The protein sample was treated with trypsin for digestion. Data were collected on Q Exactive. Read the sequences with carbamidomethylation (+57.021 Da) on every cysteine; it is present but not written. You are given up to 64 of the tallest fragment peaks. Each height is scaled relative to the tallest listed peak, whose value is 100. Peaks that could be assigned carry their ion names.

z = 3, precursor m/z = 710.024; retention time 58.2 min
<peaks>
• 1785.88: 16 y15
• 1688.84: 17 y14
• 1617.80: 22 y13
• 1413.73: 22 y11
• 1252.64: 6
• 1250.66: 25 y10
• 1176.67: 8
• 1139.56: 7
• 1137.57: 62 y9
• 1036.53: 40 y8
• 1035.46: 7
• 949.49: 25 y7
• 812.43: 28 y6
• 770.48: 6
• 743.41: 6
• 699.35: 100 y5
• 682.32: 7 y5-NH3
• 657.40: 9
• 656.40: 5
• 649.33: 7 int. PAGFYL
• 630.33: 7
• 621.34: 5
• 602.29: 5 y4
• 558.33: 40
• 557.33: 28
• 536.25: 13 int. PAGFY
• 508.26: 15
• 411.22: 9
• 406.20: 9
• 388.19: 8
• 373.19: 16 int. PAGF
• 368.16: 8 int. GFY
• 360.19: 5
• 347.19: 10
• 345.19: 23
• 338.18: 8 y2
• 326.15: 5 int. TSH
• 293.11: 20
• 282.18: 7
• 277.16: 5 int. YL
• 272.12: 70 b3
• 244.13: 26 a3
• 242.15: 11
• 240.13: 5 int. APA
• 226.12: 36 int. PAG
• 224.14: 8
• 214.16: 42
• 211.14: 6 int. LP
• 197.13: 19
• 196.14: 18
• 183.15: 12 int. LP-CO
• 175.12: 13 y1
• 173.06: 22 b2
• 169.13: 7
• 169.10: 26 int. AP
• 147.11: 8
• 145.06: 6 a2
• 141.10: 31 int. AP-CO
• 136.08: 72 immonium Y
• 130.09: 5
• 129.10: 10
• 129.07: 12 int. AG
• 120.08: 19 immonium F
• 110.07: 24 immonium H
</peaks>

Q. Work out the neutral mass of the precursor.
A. Evaluating 3 × (m/z − 1.00728) gives 2127.050 Da.

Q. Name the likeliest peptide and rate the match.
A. DGVAPAGFYLTSHLPTYYR
Assignment confidence: 0.99

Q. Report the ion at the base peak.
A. The peak at m/z 699.35 is the ion y5, which here means the last 5 residues (PTYYR), charge 1+.

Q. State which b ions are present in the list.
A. b2 and b3.

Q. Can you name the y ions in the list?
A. y1, y2, y4, y5, y6, y7, y8, y9, y10, y11, y13, y14 and y15.